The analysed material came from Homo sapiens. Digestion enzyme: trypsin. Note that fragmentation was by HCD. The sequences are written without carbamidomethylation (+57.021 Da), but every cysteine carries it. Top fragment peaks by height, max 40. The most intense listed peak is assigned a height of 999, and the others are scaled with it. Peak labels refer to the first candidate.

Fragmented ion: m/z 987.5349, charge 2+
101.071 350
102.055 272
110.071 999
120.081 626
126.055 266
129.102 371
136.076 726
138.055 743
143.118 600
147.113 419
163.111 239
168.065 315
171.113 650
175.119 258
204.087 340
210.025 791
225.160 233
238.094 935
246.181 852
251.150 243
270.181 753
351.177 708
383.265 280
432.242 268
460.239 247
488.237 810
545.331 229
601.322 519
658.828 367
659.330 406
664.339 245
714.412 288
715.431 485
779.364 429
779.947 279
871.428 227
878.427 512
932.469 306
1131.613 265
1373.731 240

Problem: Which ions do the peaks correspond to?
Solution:
mz,ion
102.055,imm. E
110.071,imm. H
129.102,y_1-H2O
143.118,int GI-CO
147.113,y_1
171.113,int GI
238.094,b_2
246.181,y_2
251.150,int HL
351.177,b_3
432.242,y_4
460.239,a_4
488.237,b_4
545.331,y_5
601.322,b_5
658.828,b_12^2
659.330,b_12^2 13C
714.412,b_6
715.431,y_7
1131.613,y_11
1373.731,y_13

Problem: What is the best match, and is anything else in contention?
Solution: (carb)-GHLHLLETSIDGILADVK [0.99]